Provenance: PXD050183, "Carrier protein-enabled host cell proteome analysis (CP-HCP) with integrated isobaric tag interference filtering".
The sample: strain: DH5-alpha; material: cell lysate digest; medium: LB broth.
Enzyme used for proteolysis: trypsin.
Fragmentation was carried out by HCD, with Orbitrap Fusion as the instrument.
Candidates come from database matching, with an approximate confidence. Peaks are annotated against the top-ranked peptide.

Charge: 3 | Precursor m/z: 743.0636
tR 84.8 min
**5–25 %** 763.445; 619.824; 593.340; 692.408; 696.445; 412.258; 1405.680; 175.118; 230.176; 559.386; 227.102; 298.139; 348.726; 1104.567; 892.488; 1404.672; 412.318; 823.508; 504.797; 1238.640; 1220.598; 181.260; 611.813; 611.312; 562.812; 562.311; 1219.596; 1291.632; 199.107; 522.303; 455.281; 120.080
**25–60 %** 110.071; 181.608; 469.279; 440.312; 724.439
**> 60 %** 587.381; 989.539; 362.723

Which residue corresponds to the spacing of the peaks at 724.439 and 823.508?
Difference 99.069, in line with valine (V) (residue mass 99.068).

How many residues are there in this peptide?
18 residues long.

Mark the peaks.
175.118 -> y1 +R, 522.303 -> y4 +FVT, 593.340 -> y5 +A, 692.408 -> y6 +V, 763.445 -> y7 +A, 892.488 -> y8 +E, 989.539 -> y9 +P, 1104.567 -> y10 +D, 1219.596 -> y11 +D, 1404.672 -> y13 +NA, 440.312 -> b2 +[TMT6plex]-PI, 587.381 -> b3 +F, 724.439 -> b4 +H, 362.723 -> b4++, 823.508 -> b5 +V, 412.258 -> b5++, 469.279 -> b6++ +N, 504.797 -> b7++ +A, 562.311 -> b8++ +D, 1238.640 -> b9 +D, 619.824 -> b9++, 611.312 -> b9-NH3++, 412.318 -> a2, 559.386 -> a3, 696.445 -> a4, 199.107 -> internal-PE-CO, 227.102 -> internal-PE, 298.139 -> internal-PEA, 110.071 -> immonium H, 120.080 -> immonium F, 562.812 -> b8++ iso1, 611.813 -> b9-NH3++ iso1, 1220.598 -> y11 iso1, 1405.680 -> y13 iso1

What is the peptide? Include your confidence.
[TMT6plex]-PIFHVNADDPEAVAFVTR
How sure: secure, 99%

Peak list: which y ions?
y1, y4, y5, y6, y7, y8, y9, y10, y11 and y13.

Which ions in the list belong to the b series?
b2, b3, b4, b5, b6, b7, b8 and b9.

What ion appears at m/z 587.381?
m/z: 587.381 | Ion: b3 | Description: the first 3 residues (PIF), charge 1+